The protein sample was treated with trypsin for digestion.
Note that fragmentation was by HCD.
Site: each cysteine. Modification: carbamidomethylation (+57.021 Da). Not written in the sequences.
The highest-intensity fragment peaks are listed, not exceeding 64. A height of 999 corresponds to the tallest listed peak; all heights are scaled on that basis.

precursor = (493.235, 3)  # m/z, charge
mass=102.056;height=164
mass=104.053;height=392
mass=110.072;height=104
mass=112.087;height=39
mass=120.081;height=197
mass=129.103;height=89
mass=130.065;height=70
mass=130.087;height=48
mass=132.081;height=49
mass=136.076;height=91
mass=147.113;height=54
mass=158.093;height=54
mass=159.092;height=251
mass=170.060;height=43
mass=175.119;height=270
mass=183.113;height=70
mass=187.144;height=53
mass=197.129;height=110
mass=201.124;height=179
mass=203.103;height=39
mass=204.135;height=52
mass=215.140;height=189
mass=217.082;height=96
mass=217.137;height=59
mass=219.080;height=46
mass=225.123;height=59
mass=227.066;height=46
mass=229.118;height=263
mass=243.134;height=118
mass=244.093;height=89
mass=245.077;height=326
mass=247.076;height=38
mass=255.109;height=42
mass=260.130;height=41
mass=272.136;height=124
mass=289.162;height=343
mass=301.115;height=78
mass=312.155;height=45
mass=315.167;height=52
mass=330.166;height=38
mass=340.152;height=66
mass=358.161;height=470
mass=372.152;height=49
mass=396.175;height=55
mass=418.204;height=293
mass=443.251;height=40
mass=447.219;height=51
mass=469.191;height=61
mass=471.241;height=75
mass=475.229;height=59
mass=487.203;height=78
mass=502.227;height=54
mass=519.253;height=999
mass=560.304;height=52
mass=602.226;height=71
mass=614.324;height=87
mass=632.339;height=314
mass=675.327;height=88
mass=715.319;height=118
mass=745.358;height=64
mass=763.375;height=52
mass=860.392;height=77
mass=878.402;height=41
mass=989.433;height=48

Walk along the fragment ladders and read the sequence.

The precursor's neutral mass is 1476.683 Da, given m/z 493.235 and charge 3+.

y series | from C-terminus | start H2O + H+ (19.018):
y1 175.119: +156.101 = R
y2 289.162: +114.043 = N
y3 418.204: +129.042 = E
y4 519.253: +101.049 = T
y5 632.339: +113.086 = L/I
y6 763.375: +131.036 = M
y7 878.402: +115.027 = D
From the final y ion to the full peptide (MH+): 599.29 = unidentified residues

We read the b series from the N-terminus, starting from a proton (1.007):
b2 229.118: +228.111 = tentatively D + L/I, or E + V, or M + P, order unknown
b3 358.161: +129.043 = E
b4 471.241: +113.080 = L/I
b6 715.319: +244.078 = tentatively D + E, or M(+15.99) + P, order unknown

Given the precursor mass, the b ion at 471.241 and the y ion at 878.402 break bonds that are 129.05 apart: E

Combined: <gap 228.111>ELEDMLTENR. These steps give only the mass of each gap. Leu and Ile weigh the same, so both are written L.

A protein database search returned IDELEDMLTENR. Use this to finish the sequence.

ID accounts for the 228.111 gap (calc. 228.111).
Peptide mass: 1476.677 Da (calculated).

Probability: 99%
Fragment ions:
102.06: imm E
104.05: imm M
112.09: imm R-NH3
158.09: y1-NH3
175.12: y1
187.14: int LT-CO
197.13: int LT-H2O
201.12: a2
215.14: int LT
217.08: int DE-CO
219.08: int DM-CO
225.12: int EL-H2O
227.07: int DE-H2O
229.12: b2
243.13: int EL
244.09: int EN
245.08: int DE
247.08: int DM
260.13: y4^2
272.14: y2-NH3
289.16: y2
330.17: a3
340.15: b3-H2O
358.16: b3
418.20: y3
443.25: a4
471.24: b4
487.20: int DELE
502.23: y4-NH3
519.25: y4
614.32: y5-H2O
632.34: y5
715.32: b6
745.36: y6-H2O
763.38: y6
860.39: y7-H2O
878.40: y7
989.43: y8-H2O